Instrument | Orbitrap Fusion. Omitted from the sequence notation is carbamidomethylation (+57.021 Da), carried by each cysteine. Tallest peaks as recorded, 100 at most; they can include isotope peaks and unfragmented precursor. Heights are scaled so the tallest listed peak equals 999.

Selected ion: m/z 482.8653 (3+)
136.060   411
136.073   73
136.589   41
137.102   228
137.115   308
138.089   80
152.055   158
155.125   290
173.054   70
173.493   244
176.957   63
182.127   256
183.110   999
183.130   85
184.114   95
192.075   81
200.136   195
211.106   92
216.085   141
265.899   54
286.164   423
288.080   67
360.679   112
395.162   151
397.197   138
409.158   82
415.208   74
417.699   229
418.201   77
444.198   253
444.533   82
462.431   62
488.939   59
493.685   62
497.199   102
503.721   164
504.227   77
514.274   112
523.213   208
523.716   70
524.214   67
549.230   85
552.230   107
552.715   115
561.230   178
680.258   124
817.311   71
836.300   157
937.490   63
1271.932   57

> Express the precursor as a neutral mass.
1445.574 Da; that is (m/z − 1.00728) times 3.

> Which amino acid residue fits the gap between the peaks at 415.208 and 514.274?
The separation is 99.066, consistent with valine (V) at residue mass 99.068.

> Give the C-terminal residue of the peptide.
K, lysine.

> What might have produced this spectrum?
QVDGDNS(ph)HVEMK(+8) - 99%

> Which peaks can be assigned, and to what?
y1-H2O (137.12), y1 (155.13), a2 (200.14), b2-NH3 (211.11), y2 (286.16), internal DGD (288.08), y6-H3PO4++ (360.68), y3-H2O (397.20), y3 (415.21), y7-H3PO4++ (417.70), y7-H3PO4++ isotope (418.20), b5-H2O (497.20), y9-H3PO4++ (503.72), y9-H3PO4++ isotope (504.23), y4 (514.27), y9++ (552.72), y10-H3PO4++ (561.23)

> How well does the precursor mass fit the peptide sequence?
The computed m/z is 482.8652; the error is therefore +0.2 ppm.

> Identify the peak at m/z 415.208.
m/z 415.208 is y3: the last 3 residues (EMK), charge 1+.

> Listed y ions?
y1, y2, y3, y4 and y9.

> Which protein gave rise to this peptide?
Transferrin receptor protein 1 (TFRC, P02786), residues 28 to 39.